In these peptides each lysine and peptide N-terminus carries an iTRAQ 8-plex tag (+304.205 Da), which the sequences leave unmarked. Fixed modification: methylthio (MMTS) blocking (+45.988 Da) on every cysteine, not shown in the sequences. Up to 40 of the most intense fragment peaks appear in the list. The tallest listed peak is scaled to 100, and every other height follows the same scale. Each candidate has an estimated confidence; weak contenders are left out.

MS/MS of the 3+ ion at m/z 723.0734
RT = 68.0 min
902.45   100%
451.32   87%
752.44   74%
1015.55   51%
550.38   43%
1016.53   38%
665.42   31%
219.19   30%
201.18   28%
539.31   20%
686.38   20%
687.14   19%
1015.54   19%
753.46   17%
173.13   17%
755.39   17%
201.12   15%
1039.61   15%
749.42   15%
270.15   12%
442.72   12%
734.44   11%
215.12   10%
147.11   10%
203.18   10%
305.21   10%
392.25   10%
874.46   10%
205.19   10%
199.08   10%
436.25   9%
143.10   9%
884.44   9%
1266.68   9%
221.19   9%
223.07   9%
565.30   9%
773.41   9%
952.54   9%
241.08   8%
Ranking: {"SFFSEIISSISDVK": "firm, 99%"}
Elemental formula: C85[13C]14H159N21[15N]2O30
Precursor mass error: -2.3 ppm
Explained intensity: 55%
Bonds covered: 11 of 13
Neutral mass: 2166.198 Da
Matched peaks: 451.32 y1, 550.38 y2, 665.42 y3, 752.44 y4, 1039.61 y7, 392.25 b1, 539.31 b2, 686.38 b3, 773.41 b4, 902.45 b5, 1015.54 b6, 734.44 y4-H2O, 884.44 b5-H2O, 874.46 a5, 201.12 int(IS)

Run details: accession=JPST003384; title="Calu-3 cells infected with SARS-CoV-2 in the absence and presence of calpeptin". The analysed material came from Homo sapiens. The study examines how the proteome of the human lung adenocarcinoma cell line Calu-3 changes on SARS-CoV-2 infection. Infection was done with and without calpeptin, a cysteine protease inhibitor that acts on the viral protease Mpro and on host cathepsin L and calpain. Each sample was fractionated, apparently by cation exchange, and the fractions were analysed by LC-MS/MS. Sample conditions: strain: Calu-3; material: cells. The digest was prepared with trypsin. Instrument used: TripleTOF 5600.